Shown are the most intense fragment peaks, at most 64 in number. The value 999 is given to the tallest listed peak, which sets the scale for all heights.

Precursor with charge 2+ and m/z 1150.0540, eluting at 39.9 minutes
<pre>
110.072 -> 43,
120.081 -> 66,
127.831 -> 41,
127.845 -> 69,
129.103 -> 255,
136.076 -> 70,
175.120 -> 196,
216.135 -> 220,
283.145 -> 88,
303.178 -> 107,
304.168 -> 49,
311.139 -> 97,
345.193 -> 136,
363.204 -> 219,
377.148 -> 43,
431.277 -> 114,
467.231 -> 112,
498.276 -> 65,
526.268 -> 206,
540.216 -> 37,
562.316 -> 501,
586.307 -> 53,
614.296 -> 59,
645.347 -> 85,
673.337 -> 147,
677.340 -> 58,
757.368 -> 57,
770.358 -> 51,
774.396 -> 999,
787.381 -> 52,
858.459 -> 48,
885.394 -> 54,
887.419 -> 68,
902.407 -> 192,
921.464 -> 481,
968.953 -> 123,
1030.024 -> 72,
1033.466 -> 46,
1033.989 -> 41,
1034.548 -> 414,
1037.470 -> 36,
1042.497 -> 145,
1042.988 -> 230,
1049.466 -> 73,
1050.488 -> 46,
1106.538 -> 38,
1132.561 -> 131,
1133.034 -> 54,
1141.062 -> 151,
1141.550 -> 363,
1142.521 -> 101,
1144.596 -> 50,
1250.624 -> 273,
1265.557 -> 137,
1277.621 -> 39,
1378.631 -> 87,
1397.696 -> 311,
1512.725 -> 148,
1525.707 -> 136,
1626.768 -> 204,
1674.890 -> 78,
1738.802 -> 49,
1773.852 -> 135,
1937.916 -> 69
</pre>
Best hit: SKFYFNDFTDLFPDMKQR [99%]
Share of listed intensity explained: 72%
Bond coverage: 16 of 17
Source protein: Protein DsvD (dsvD, Q46582)
Location: 20-37
Observed mass: 2298.093 Da
Residues the ladder does not order: T9-D10
Annotation:
175.120  y1
303.178  y2
431.277  y3
562.316  y4
677.340  y5
774.396  y6
921.464  y7
1034.548  y8
1250.624  y10
1397.696  y11
1512.725  y12
1626.768  y13
887.419  y14^2
968.953  y15^2
1042.497  y16^2
1106.538  y17^2
216.135  b2
363.204  b3
526.268  b4
673.337  b5
787.381  b6
902.407  b7
1265.557  b10
1378.631  b11
1525.707  b12
757.368  y6-NH3
345.193  b3-H2O
770.358  b6-NH3
498.276  a4
645.347  a5
283.145  internal FY-CO
311.139  internal FY
377.148  internal FND
586.307  internal KFYF
120.081  F immonium
136.076  Y immonium

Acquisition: Species in the dataset: Nitratidesulfovibrio vulgaris str. Hildenborough and Methanococcus maripaludis S2. Experimental condition: material: whole cells; medium: CCMA medium, anaerobic, 37 °C; time: stationary phase. Digestion enzyme: trypsin. How were the spectra acquired? On Orbitrap Exploris 480, using HCD.